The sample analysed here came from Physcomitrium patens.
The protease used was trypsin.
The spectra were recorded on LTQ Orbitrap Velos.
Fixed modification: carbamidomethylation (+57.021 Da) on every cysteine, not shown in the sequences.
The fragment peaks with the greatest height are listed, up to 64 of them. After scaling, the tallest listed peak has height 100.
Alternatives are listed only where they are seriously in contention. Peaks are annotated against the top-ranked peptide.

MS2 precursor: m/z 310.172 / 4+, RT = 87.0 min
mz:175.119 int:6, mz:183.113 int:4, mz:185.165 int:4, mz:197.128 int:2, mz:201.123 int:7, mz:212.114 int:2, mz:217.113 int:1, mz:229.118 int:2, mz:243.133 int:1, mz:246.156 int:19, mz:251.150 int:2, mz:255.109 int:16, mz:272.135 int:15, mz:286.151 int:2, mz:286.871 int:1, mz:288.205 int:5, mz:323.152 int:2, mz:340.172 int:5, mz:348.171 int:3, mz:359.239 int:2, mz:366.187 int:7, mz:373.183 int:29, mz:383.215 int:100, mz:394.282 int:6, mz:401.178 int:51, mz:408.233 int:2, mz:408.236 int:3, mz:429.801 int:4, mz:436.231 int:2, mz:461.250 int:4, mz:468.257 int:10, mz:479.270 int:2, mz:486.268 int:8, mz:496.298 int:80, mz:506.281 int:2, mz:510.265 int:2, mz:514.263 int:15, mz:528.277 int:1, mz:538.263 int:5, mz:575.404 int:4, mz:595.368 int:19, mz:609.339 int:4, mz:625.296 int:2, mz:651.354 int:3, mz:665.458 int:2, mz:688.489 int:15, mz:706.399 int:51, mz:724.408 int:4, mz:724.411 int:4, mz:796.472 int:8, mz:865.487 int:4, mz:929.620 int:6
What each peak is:
- 175.119: y1
- 246.156: y2
- 383.215: y3
- 496.298: y4
- 595.368: y5
- 724.411: y6
- 272.135: b2
- 401.178: b3
- 514.263: b4
- 366.187: y3-NH3
- 479.270: y4-NH3
- 706.399: y6-H2O
- 255.109: b2-NH3
- 625.296: b5-H2O
- 373.183: a3
- 486.268: a4
- 201.123: internal EV-CO
- 229.118: internal EV
- 243.133: internal EL
- 251.150: internal IH
- 286.151: internal RE
- 528.277: internal RELE
Rank 1: N[Deamidated]RELEVIHAR
Confidence: 95%
Monoisotopic mass: 1236.6575 Da; Share of listed intensity explained: 79%; Cleavages seen: 8 of 9